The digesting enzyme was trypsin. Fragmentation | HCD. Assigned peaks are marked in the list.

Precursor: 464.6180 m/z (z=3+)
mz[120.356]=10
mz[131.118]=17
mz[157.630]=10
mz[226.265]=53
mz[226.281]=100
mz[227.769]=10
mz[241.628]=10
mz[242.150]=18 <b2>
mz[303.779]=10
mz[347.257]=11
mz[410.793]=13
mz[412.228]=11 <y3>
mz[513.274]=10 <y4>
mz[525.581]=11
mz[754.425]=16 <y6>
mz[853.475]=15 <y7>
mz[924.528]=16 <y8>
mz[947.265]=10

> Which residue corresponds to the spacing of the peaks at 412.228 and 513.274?
The observed gap, 101.046, agrees with the residue mass of threonine (T), 101.048.

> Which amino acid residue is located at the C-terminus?
K (lysine).

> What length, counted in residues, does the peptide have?
Residues: 12.

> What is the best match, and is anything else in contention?
LQILAVQITHQK
Assignment confidence: 99%

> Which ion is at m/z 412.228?
m/z 412.228 corresponds to y3, i.e. the last 3 residues (HQK), charge 1+.

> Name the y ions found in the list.
y3, y4, y6, y7 and y8.